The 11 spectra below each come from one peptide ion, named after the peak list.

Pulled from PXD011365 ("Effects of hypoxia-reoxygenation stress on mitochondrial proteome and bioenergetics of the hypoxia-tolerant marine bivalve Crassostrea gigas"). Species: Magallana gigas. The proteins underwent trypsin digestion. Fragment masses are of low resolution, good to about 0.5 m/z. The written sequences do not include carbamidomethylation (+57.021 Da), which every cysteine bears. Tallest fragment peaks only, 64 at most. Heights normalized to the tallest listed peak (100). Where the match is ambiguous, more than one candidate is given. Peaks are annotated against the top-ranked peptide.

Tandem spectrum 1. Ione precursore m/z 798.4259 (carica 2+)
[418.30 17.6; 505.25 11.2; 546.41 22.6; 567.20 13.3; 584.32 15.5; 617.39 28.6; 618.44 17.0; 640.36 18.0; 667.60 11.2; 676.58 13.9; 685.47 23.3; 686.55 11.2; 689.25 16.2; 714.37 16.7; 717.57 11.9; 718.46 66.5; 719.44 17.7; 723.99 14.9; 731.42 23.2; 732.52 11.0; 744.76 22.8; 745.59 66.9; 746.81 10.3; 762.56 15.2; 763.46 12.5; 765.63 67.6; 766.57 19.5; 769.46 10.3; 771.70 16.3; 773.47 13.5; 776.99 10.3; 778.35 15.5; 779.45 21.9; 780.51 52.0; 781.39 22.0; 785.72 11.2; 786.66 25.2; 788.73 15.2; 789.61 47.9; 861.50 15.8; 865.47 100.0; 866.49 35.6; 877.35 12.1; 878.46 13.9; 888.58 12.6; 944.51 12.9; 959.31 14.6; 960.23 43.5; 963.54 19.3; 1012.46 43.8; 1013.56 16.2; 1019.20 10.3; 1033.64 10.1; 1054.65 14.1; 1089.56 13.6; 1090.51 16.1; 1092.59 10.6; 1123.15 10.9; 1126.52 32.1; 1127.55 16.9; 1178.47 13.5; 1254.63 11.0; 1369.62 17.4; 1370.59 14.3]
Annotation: 418.30 is y4, 546.41 is y5, 584.32 is b5, 617.39 is y6, 685.47 is y12 2+, 714.37 is b6-NH3, 718.46 is y7, 719.44 is y7 isotope, 731.42 is b6, 732.52 is b6 isotope, 789.61 is precursor-H2O 2+, 861.50 is b7-NH3, 865.47 is y8, 866.49 is y8 isotope, 878.46 is b7, 1012.46 is y9, 1013.56 is y9 isotope, 1126.52 is y10, 1127.55 is y10 isotope, 1254.63 is y11, 1369.62 is y12, 1370.59 is y12 isotope
Peptide candidates:
1. LLDQNFFTAQGTIK (prob. 99%)
Molecular formula: C73H114N18O22; Precursor error: +1.1 ppm; Intensity explained: 44%; Bonds covered: 9 of 13; Order taken from the database: G11-K14

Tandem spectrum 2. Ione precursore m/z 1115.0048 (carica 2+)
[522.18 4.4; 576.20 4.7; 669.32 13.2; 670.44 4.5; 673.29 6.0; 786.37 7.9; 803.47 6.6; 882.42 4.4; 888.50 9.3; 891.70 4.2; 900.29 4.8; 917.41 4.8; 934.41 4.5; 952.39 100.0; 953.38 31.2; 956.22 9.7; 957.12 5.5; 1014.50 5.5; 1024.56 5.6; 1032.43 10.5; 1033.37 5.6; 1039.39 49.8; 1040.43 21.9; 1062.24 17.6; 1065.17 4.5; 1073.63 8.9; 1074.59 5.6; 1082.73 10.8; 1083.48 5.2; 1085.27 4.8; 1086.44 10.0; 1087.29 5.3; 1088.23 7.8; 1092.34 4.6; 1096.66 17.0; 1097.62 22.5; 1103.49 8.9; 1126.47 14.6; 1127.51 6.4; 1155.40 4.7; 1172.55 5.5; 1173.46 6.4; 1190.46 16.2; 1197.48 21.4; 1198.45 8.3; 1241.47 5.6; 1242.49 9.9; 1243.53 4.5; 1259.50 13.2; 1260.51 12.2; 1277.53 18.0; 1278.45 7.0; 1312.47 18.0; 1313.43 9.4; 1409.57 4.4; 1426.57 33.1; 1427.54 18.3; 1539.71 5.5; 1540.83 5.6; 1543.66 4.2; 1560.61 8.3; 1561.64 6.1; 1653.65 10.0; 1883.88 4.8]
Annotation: 522.18 is y4, 576.20 is b5, 669.32 is y5, 670.44 is y5 isotope, 673.29 is b6-NH3, 786.37 is b7-NH3, 803.47 is b7, 900.29 is b8-NH3, 917.41 is b8, 934.41 is y8-H2O, 952.39 is y8, 953.38 is y8 isotope, 1014.50 is b9-H2O, 1032.43 is b9, 1033.37 is b9 isotope, 1039.39 is y9, 1040.43 is y9 isotope, 1086.44 is b10-NH3, 1087.29 is b10-NH3 isotope, 1103.49 is b10, 1126.47 is y10, 1127.51 is y10 isotope, 1172.55 is b11-H2O, 1173.46 is b11-NH3, 1190.46 is b11, 1197.48 is y11, 1198.45 is y11 isotope, 1259.50 is b12-H2O, 1277.53 is b12, 1278.45 is b12 isotope, 1312.47 is y12, 1313.43 is y12 isotope, 1409.57 is y13-NH3, 1426.57 is y13, 1427.54 is y13 isotope, 1539.71 is y14, 1540.83 is y14 isotope, 1543.66 is b15-NH3, 1560.61 is b15, 1561.64 is b15 isotope, 1653.65 is y15
Peptide candidates:
1. ALDFENLNDASSPGEFLM[Oxidation]DK (prob. 99%)
Molecular formula: C96H145N23O36S; Precursor error: +0.3 ppm; Intensity explained: 74%; Bonds covered: 10 of 19; Order taken from the database: A1-E5, P13-E15, L17-K20

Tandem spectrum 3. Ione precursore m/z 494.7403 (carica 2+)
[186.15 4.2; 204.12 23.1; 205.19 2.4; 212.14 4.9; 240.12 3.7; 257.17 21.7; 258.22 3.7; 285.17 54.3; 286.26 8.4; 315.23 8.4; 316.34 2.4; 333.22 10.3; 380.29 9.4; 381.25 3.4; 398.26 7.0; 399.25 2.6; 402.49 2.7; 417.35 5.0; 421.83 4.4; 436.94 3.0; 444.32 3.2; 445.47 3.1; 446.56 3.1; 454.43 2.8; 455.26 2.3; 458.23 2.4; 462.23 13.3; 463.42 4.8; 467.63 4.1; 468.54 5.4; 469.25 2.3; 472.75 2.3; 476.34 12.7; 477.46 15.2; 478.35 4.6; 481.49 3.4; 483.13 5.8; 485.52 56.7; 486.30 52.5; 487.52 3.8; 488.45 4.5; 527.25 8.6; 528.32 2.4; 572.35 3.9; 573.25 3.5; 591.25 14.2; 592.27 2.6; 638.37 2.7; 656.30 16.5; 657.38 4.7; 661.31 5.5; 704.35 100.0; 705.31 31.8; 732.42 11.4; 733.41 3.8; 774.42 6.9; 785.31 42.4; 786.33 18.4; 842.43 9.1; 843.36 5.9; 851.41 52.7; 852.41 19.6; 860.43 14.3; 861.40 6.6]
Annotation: 186.15 is y2-H2O, 204.12 is y2, 257.17 is a2, 285.17 is b2, 315.23 is y3-H2O, 333.22 is y3, 380.29 is b3-H2O, 381.25 is b3-H2O isotope, 398.26 is b3, 399.25 is b3 isotope, 462.23 is y4, 463.42 is y4 isotope, 485.52 is precursor-H2O 2+, 527.25 is b4, 528.32 is b4 isotope, 591.25 is y5, 592.27 is y5 isotope, 638.37 is b5-H2O, 656.30 is b5, 657.38 is b5 isotope, 704.35 is y6, 705.31 is y6 isotope, 785.31 is b6, 786.33 is b6 isotope, 842.43 is b7, 843.36 is b7 isotope, 851.41 is y7, 852.41 is y7 isotope
Peptide candidates:
1. HFIEEEGK (prob. 99%)
Molecular formula: C44H65N11O15; Precursor error: -0.1 ppm; Intensity explained: 71%; Bonds covered: 7 of 7; Order taken from the database: none

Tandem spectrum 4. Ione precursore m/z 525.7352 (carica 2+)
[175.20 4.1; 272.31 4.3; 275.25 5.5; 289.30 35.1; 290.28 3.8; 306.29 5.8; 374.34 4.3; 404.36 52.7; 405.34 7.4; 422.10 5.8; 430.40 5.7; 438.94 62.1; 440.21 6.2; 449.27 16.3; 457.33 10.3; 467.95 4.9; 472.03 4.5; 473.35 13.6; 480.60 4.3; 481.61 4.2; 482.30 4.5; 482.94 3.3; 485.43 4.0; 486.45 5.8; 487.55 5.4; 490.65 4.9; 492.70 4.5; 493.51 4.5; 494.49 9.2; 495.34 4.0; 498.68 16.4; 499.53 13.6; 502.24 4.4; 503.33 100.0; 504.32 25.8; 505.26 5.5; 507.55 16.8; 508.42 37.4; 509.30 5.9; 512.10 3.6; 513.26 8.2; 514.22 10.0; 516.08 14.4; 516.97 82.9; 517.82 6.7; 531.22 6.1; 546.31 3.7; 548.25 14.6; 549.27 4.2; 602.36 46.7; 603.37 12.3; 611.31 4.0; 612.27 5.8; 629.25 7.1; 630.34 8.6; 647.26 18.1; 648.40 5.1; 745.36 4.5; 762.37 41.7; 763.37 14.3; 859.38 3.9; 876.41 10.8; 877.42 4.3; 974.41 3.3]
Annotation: 289.30 is y2, 404.36 is y3, 405.34 is y3 isotope, 438.94 is y7 2+, 449.27 is b4, 473.35 is y8-H2O 2+, 482.30 is y8 2+, 503.33 is y4, 504.32 is y4 isotope, 516.97 is precursor-H2O 2+, 531.22 is b5-NH3, 548.25 is b5, 549.27 is b5 isotope, 602.36 is y5, 603.37 is y5 isotope, 629.25 is b6-H2O, 630.34 is b6-NH3, 647.26 is b6, 648.40 is b6 isotope, 762.37 is y6, 763.37 is y6 isotope, 876.41 is y7 or b8
Peptide candidates:
1. SSNCVVDNR (prob. 99%)
Molecular formula: C39H67N15O17S; Precursor error: -0.2 ppm; Intensity explained: 67%; Bonds covered: 7 of 8; Order taken from the database: N8-R9

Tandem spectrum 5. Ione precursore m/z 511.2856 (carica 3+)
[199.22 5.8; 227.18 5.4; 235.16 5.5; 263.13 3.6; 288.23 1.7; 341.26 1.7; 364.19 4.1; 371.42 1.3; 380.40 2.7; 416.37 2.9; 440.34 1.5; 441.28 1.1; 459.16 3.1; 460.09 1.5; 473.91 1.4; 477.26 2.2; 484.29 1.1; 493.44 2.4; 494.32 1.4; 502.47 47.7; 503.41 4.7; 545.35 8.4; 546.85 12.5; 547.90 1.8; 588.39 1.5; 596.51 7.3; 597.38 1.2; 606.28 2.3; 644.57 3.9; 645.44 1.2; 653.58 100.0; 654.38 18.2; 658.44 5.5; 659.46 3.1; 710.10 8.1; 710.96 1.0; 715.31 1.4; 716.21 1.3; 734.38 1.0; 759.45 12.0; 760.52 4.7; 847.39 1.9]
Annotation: 199.22 is a2, 227.18 is b2, 364.19 is b7 2+, 546.85 is y10 2+, 653.58 is y12 2+, 710.10 is y13 2+
Peptide candidates:
1. IINVSSLAHTFTTK (prob. 99%)
Molecular formula: C69H114N18O21; Precursor error: -3.7 ppm; Intensity explained: 45%; Bonds covered: 4 of 13; Order taken from the database: N3-V4, S5-L7, A8-K14

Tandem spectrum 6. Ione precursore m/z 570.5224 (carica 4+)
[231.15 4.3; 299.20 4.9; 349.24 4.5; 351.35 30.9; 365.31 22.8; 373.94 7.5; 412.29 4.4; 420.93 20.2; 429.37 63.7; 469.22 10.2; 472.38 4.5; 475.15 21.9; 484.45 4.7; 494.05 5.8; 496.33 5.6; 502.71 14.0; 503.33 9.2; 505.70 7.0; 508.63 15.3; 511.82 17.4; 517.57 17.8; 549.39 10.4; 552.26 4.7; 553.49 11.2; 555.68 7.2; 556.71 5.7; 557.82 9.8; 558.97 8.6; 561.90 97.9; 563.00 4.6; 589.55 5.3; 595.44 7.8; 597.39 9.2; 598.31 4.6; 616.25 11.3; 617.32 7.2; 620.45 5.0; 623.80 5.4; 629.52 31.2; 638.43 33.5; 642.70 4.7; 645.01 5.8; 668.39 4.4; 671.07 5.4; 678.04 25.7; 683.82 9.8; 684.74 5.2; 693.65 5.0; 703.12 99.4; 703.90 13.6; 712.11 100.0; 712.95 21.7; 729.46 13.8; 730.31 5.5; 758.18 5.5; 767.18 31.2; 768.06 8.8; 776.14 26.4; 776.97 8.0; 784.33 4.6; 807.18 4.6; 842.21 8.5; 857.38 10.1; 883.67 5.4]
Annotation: 231.15 is b2, 349.24 is y3, 365.31 is b6 2+, 429.37 is b7 2+, 475.15 is y12 3+, 496.33 is y4, 502.71 is b8 2+, 517.57 is y9 2+, 561.90 is b14 3+, 597.39 is y5, 616.25 is b5, 623.80 is b10 2+, 629.52 is y11-H2O 2+, 638.43 is y11 2+, 668.39 is y6, 683.82 is y17 3+, 712.11 is y12 2+, 729.46 is b6, 730.31 is b6 isotope, 776.14 is y13 2+, 842.21 is b14 2+, 857.38 is b7
Peptide candidates:
1. DDDRNIQFELDHLATFSSR (prob. 99%)
Molecular formula: C97H147N29O35; Precursor error: -0.4 ppm; Intensity explained: 52%; Bonds covered: 10 of 18; Order taken from the database: D3-N5, E9-L10, D11-L13, S17-R19

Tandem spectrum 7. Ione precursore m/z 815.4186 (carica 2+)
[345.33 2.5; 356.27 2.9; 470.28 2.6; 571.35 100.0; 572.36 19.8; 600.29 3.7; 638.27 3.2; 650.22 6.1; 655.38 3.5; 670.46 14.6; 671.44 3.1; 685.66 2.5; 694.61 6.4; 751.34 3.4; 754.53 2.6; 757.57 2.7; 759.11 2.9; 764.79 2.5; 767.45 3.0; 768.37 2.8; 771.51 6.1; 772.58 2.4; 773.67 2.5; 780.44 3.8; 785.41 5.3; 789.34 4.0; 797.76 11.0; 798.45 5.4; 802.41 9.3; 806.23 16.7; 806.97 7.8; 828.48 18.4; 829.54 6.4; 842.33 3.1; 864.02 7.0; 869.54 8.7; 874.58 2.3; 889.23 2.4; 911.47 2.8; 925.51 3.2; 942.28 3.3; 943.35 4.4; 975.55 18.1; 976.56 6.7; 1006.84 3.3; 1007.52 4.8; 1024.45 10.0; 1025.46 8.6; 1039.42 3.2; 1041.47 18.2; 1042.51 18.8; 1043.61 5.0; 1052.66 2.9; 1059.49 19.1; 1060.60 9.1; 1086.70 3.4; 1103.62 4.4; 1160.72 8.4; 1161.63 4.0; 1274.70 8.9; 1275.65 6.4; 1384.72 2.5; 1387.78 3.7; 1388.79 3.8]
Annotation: 345.33 is y3, 356.27 is b3, 470.28 is b4, 571.35 is y5, 572.36 is y5 isotope, 638.27 is b6-NH3, 655.38 is b6, 670.46 is y6, 671.44 is y6 isotope, 754.53 is y7-NH3, 771.51 is y7, 772.58 is y7 isotope, 785.41 is b7-NH3, 802.41 is b7, 806.23 is precursor-H2O 2+, 828.48 is y8, 829.54 is y8 isotope, 842.33 is b8-NH3, 943.35 is b9-NH3, 975.55 is y9, 976.56 is y9 isotope, 1041.47 is b10-H2O, 1042.51 is b10-NH3, 1043.61 is b10-NH3 isotope, 1059.49 is b10, 1060.60 is b10 isotope, 1103.62 is y10, 1160.72 is y11, 1161.63 is y11 isotope, 1274.70 is y12, 1275.65 is y12 isotope, 1384.72 is b13, 1387.78 is y13, 1388.79 is y13 isotope
Peptide candidates:
1. NQLNGQFGTVPEVAR (prob. 99%)
Molecular formula: C70H112N22O23; Precursor error: -2.7 ppm; Intensity explained: 73%; Bonds covered: 11 of 14; Order taken from the database: N1-Q2, P11-E12, A14-R15

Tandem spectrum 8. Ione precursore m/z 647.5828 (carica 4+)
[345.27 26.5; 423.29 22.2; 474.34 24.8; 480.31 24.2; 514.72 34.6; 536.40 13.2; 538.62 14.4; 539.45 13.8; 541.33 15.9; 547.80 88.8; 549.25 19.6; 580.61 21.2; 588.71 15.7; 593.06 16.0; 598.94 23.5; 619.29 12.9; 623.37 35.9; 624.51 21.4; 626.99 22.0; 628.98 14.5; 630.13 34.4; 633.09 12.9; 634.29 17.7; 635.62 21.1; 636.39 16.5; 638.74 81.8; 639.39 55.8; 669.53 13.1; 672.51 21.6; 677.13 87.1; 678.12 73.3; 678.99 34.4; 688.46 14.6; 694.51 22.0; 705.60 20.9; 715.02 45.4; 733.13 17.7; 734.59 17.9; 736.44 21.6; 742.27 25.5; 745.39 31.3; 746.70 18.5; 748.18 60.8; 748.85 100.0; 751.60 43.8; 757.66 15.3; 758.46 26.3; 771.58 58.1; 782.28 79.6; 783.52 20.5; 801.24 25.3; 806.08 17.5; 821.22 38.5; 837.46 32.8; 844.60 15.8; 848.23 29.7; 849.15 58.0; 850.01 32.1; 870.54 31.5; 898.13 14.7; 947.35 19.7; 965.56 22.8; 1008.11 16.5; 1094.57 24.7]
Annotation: 345.27 is y3, 474.34 is y4, 480.31 is b8 2+, 514.72 is b13 3+, 547.80 is b14 3+, 628.98 is b11 2+, 634.29 is b16 3+, 669.53 is b12-H2O 2+, 688.46 is y6, 745.39 is b6, 771.58 is b13 2+, 782.28 is b20 3+, 821.22 is b14 2+, 848.23 is y7, 870.54 is b15 2+, 947.35 is y8, 965.56 is y17 2+, 1008.11 is b17 2+, 1094.57 is y19 2+
Peptide candidates:
1. RKDEESLTPVTVWVVCDVETPK (prob. 99%)
Molecular formula: C113H183N29O38S; Precursor error: +0.8 ppm; Intensity explained: 31%; Bonds covered: 13 of 21; Order taken from the database: R1-D3, L7-T8, P9-T11, V12-W13, P21-K22

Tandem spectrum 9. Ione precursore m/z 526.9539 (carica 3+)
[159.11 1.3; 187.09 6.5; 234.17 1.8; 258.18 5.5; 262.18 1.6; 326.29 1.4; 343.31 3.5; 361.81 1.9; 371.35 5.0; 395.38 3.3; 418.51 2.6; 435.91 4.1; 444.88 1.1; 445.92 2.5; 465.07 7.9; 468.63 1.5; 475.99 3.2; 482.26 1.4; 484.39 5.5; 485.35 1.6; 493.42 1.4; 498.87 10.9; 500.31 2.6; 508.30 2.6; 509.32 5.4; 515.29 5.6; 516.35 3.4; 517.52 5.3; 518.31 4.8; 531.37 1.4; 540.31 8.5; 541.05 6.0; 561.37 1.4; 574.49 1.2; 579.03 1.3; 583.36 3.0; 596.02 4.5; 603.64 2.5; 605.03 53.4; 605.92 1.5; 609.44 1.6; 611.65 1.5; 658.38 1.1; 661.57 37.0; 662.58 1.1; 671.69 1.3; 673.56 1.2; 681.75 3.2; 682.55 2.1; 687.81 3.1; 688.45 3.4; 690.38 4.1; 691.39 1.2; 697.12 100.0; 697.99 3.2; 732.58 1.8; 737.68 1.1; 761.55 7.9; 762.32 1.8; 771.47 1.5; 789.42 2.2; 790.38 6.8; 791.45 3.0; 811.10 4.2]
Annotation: 187.09 is b2, 258.18 is b3, 371.35 is b4, 418.51 is y7 2+, 475.99 is y8 2+, 500.31 is b5, 540.31 is y9 2+, 605.03 is y10 2+, 661.57 is y11 2+, 697.12 is y12 2+, 761.55 is y13 2+
Peptide candidates:
1. GEALEEDLIAHIIR (prob. 99%)
Molecular formula: C69H115N19O23; Precursor error: -0.9 ppm; Intensity explained: 60%; Bonds covered: 7 of 13; Organism: Magallana gigas; Order taken from the database: L8-R14

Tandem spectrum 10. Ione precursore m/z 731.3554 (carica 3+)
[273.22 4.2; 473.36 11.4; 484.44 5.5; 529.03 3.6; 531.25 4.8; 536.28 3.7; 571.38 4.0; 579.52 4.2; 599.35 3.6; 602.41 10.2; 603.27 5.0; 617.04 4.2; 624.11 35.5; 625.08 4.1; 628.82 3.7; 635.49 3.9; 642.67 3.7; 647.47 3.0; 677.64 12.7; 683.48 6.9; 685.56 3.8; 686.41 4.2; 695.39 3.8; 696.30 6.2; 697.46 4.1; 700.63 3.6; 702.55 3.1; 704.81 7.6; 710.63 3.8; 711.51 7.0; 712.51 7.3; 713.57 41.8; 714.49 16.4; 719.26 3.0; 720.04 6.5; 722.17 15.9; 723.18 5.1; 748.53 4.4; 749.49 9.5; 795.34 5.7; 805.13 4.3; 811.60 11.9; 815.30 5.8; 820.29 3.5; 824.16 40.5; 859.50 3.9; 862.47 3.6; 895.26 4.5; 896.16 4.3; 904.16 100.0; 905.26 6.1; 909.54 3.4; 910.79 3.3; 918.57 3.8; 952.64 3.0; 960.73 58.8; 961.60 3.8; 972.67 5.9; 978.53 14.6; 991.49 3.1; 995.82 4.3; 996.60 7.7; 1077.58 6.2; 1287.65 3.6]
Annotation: 273.22 is b3, 628.82 is y12 2+, 677.64 is b13 2+ or y19-H2O 3+, 685.56 is y13 2+, 713.57 is y14 2+, 749.49 is b7-NH3, 824.16 is y16 2+, 904.16 is y17 2+, 909.54 is y9, 960.73 is y18 2+
Peptide candidates:
1. SGQICGYGLVTFADGSHGLPR (prob. 99%)
Molecular formula: C95H146N28O30S; Precursor error: -1.7 ppm; Intensity explained: 46%; Bonds covered: 7 of 20; Order taken from the database: S1-Q3, G6-Y7, V10-F12, A13-R21

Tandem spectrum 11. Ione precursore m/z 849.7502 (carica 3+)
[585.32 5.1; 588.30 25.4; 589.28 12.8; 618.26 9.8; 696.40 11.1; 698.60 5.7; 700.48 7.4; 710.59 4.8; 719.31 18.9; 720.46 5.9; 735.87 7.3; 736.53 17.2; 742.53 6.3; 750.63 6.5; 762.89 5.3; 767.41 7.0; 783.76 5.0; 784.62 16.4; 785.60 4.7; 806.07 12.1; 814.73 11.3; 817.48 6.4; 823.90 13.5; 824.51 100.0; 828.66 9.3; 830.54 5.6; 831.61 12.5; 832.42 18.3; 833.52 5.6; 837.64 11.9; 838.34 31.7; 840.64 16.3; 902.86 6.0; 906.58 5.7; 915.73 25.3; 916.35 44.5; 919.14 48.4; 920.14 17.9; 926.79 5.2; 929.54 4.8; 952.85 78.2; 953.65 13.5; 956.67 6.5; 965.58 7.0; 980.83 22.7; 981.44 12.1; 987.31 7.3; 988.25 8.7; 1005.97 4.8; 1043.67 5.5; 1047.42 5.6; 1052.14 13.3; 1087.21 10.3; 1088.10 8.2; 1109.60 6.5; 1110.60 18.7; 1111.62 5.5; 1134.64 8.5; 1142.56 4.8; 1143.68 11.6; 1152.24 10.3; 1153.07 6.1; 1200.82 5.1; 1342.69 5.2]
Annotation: 618.26 is y5, 719.31 is y6, 720.46 is y6 isotope, 767.41 is y14 2+, 806.07 is b15-H2O 2+ or y22-H2O 3+, 814.73 is b15 2+, 824.51 is b7-H2O or y15 2+, 832.42 is y7, 833.52 is y7 isotope, 919.14 is y8, 920.14 is y8 isotope, 965.58 is b18 2+, 1047.42 is y9, 1087.21 is b20 2+, 1109.60 is b10-H2O, 1134.64 is y10 or b21-H2O 2+, 1143.68 is b21 2+, 1152.24 is y21 2+
Peptide candidates:
1. LMTQDRPGDLANTSQSLTDQLSR (prob. 99%)
Molecular formula: C103H175N33O40S; Precursor error: -4.2 ppm; Intensity explained: 36%; Bonds covered: 9 of 22; Order taken from the database: L1-M2, T3-D9, L10-S14, D19-Q20, S22-R23